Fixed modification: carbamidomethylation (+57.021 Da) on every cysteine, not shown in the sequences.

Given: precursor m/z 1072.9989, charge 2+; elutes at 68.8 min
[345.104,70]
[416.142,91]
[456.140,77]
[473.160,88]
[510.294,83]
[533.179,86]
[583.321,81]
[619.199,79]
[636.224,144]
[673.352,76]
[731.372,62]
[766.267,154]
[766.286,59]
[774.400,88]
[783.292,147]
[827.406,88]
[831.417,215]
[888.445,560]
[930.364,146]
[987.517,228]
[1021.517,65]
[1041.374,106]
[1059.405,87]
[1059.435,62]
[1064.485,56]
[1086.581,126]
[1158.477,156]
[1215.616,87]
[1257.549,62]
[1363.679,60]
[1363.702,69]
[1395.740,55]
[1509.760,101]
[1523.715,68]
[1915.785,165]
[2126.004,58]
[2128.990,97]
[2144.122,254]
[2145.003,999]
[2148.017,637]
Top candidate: DDNAGYFFEVVGGTYSLYK - 99%
Theoretical neutral mass: 2143.9739 Da
Error: +4.4 ppm
Intensity explained: 49%
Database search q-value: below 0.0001
Neutral mass: 2143.983 Da
Annotated peaks:
510.294 y4
673.352 y5
774.400 y6
831.417 y7
888.445 y8
987.517 y9
1086.581 y10
1215.616 y11
1509.760 y13
345.104 b3
416.142 b4
473.160 b5
636.224 b6
783.292 b7
930.364 b8
1059.405 b9
1158.477 b10
1257.549 b11
456.140 b5-NH3
619.199 b6-NH3
766.267 b7-NH3
1064.485 precursor-NH3^2+

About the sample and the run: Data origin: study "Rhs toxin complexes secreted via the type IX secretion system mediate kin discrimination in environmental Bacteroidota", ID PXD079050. Species sampled: Chryseobacterium nematophagum. Digestion enzyme: trypsin. Measurements were performed with timsTOF HT as the instrument.